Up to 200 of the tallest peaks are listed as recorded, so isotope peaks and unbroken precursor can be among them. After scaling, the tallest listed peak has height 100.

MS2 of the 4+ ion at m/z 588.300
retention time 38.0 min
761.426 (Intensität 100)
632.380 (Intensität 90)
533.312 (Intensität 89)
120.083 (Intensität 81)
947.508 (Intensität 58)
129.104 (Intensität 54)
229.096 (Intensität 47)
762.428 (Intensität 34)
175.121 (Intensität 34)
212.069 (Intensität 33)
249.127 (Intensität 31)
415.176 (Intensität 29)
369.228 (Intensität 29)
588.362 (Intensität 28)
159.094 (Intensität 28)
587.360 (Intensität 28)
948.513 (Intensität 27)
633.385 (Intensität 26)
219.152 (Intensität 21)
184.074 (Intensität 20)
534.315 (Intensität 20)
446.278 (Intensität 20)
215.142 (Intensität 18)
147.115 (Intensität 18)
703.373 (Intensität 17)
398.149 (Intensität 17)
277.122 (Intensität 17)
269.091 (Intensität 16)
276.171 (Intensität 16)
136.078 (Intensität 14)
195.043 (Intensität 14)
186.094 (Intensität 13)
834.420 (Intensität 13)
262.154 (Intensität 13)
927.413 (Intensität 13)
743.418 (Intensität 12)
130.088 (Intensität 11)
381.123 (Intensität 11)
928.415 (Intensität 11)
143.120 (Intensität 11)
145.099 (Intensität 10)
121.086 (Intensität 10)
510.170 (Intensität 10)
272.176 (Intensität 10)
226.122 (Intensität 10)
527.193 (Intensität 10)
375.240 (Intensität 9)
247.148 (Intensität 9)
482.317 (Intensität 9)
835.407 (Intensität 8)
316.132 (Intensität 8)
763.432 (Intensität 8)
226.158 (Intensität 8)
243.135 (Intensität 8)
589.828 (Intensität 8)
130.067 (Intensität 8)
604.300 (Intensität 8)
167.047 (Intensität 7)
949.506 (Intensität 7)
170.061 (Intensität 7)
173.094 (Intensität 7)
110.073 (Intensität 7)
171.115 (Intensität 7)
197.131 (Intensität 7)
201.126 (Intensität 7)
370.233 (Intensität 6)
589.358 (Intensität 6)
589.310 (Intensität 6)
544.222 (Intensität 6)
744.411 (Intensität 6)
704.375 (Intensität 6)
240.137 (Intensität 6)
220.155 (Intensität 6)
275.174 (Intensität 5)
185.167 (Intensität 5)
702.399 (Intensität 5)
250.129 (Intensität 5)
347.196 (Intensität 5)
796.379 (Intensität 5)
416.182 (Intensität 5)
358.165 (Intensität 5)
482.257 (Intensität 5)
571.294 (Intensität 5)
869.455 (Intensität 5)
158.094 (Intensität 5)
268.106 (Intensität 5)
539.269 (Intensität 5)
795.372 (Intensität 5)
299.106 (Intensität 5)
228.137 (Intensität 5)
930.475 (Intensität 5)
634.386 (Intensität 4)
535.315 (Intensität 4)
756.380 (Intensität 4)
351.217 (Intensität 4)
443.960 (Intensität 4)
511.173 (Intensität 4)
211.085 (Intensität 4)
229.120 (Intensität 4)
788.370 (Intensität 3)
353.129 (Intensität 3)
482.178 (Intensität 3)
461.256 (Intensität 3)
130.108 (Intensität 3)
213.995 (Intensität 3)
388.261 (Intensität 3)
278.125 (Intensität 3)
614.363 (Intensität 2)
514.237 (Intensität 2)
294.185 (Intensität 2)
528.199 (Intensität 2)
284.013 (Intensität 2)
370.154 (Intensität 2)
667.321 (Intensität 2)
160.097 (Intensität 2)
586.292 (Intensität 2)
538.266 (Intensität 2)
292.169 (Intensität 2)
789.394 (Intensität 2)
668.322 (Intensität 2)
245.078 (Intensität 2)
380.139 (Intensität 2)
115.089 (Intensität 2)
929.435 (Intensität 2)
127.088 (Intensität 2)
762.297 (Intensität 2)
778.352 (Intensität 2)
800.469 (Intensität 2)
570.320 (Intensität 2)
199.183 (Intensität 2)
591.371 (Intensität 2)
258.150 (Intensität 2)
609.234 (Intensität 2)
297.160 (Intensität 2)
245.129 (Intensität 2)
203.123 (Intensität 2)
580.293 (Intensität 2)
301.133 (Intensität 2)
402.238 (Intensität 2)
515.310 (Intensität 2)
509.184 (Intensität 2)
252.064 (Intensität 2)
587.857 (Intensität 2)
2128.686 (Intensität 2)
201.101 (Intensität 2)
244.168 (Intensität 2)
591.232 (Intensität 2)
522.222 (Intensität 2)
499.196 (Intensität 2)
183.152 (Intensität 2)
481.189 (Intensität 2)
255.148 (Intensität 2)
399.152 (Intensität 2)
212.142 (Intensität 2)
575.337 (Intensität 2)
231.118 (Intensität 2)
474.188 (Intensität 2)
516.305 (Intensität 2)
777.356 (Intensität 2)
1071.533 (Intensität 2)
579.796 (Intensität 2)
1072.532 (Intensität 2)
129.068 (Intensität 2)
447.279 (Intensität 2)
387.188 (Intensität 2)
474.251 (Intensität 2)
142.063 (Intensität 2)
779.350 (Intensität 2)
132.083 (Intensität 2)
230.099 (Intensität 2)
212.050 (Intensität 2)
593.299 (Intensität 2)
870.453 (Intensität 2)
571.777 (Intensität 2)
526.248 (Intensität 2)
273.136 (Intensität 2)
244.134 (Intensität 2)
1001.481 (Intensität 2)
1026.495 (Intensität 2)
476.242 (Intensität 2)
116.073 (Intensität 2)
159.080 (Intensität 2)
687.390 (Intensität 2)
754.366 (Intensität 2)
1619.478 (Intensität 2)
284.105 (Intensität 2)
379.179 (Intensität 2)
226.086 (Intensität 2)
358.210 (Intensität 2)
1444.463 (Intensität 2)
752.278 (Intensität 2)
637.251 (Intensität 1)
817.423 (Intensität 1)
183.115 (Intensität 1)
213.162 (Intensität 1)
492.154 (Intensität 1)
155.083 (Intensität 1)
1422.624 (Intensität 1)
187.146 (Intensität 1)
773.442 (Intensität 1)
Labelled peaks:
* 158.09 = y1-NH3
* 159.09 = immonium W
* 160.10 = immonium W+i
* 175.12 = y1
* 245.13 = y2-NH3
* 258.15 = y5-H2O^2
* 262.15 = y2
* 351.22 = b7^2
* 358.21 = y3-NH3
* 375.24 = y3
* 446.28 = y4
* 447.28 = y4+i
* 533.31 = y5
* 534.32 = y5+i
* 535.32 = y5+2i
* 632.38 = y6
* 633.39 = y6+i
* 634.39 = y6+2i
* 703.37 = y12^2
* 743.42 = y7-H2O
* 761.43 = y7
* 762.43 = y7+i
* 763.43 = y7+2i
* 930.48 = y8-NH3
* 947.51 = y8
* 948.51 = y8+i
Sequence: LKTSALSDETKNN(deam)WEVSALSR (about even); or LKTSALSDETKN(deam)NWEVSALSR (less likely)
Same sequence; the site is what is uncertain.
Neutral mass: 2349.171 Da

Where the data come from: Sample from Homo sapiens. Fragmentation was carried out by HCD.